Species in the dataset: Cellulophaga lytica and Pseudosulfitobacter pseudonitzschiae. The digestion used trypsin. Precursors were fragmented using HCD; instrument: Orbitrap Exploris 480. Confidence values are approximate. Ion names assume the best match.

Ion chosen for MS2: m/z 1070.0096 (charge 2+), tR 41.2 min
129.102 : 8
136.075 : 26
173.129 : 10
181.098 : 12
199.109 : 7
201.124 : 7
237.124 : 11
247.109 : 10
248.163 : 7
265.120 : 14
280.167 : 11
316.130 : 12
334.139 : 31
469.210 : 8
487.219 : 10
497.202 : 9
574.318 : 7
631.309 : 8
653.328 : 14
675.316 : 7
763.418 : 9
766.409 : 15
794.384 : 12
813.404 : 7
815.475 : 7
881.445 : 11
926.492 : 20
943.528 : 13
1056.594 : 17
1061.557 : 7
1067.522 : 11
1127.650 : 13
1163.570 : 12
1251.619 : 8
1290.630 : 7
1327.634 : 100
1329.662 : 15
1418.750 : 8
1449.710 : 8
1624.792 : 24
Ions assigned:
653.328  y6
766.409  y7 +I
881.445  y8 +D
1067.522  y9 +W
1327.634  y11 +PY
1624.792  y14 +PTV
265.120  b2 +YT
129.102  y1-H2O
247.109  b2-H2O
334.139  b3-H2O
497.202  b4-H2O
794.384  b7-H2O
237.124  a2
173.129  int TV-CO
181.098  int PT-H2O
199.109  int PT
201.124  int TV
675.316  int PYWDI
136.075  immonium Y
Proposed peptides:
1. YTSYPTVPYWDINTFSGK (90%)
Elemental formula: C102H139N21O30
Precursor mass error: +2.3 ppm
Cleavages seen: 7 of 17
Source protein: Coproporphyrinogen-III oxidase (Celly_2211, F0RFQ7)
Residues: 15-32
Species: Cellulophaga lytica
Observed mass: 2138.005 Da
Order taken from the database: Y1-T2, S3-Y4, P5-V7, P8-Y9, N13-K18